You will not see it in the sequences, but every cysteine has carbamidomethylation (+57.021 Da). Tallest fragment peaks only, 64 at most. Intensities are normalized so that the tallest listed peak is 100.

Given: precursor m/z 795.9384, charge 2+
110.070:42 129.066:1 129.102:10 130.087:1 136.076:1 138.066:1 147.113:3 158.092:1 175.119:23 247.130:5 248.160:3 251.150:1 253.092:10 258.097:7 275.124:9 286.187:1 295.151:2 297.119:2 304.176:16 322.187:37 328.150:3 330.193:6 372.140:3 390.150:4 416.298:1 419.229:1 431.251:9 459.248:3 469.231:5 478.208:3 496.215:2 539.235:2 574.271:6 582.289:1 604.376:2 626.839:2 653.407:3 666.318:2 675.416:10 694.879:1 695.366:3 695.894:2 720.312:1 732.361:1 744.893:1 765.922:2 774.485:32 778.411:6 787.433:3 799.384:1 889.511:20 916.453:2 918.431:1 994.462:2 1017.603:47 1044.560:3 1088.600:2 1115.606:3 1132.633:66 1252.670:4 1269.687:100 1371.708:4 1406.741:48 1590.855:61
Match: ALHHDKDVASTLKR - 99%
Modifications: none | Chemical formula: C68H115N23O21 | Calculated monoisotopic mass: 1589.8638 Da | Error: -1.0 ppm | Bond coverage: 10 of 13 | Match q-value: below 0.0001 | Protein: Dynein light chain (c3412_g1_i1, A0A146MGF5)
Peak labels: 175.119 y(1), 416.298 y(3), 604.376 y(5), 675.416 y(6), 774.485 y(7), 889.511 y(8), 1017.603 y(9), 1132.633 y(10), 1269.687 y(11), 1406.741 y(12), 322.187 b(3), 459.248 b(4), 574.271 b(5), 916.453 b(8), 158.092 y(1)-17, 286.187 y(2)-17, 1115.606 y(10)-17, 1252.670 y(11)-17, 626.839 y(11)-17^2+, 694.879 y(12)-18^2+, 695.366 y(12)-17^2+, 304.176 b(3)-18, 799.384 b(7)-18, 431.251 a(4), 787.433 p-17^2+, 247.130 int(HH-28), 251.150 int(LH), 253.092 int(HD), 275.124 int(HH), 390.150 int(HHD), 496.215 int(HDKD), 110.070 immonium H

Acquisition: Source organism: Schistosoma mansoni. Sample details: material: male posterior third (back end); time: adult, 45 days after mouse infection; sex: male. Protein cleavage by trypsin.